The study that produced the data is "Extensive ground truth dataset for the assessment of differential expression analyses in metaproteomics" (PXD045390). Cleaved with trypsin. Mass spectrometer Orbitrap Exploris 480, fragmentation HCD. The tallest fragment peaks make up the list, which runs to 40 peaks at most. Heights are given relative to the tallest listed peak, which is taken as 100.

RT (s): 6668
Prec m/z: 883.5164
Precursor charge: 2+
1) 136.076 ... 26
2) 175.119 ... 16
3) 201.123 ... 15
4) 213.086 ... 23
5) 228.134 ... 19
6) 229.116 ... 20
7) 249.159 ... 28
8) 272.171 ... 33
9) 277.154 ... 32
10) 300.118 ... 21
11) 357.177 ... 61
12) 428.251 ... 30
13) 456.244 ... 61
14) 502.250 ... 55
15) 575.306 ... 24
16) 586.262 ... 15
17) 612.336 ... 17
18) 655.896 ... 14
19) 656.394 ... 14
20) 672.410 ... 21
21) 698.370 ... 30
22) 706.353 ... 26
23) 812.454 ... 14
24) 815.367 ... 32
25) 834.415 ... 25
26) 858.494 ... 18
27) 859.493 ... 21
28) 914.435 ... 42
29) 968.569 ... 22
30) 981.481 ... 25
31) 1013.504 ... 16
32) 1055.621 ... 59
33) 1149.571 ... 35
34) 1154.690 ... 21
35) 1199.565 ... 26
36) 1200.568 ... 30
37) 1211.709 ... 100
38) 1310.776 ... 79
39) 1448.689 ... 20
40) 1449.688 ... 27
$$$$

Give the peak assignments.
175.119 y1 +R, 272.171 y2 +P, 1055.621 y9, 1154.690 y10 +V, 1211.709 y11 +G, 1310.776 y12 +V, 655.896 y12++, 229.116 b2 +DL, 357.177 b4 +AG, 456.244 b5 +V, 612.336 b7 +VG, 201.123 a2, 428.251 a5, 228.134 int NL, 656.394 y12++ isotope

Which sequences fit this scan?
DLAGVVGVSNLVELKPR (99%)
Another precursor seems to contribute: DHYGITQVVADPDSPAFQMAETVR, charge 3, m/z 883.08; its peaks: 586.262 b5, 706.353 y6, 815.367 b7, 834.415 y7, 914.435 b8, 981.481 y8, 1013.504 b9, 1149.571 y10, 1199.565 b11, 1448.689 y13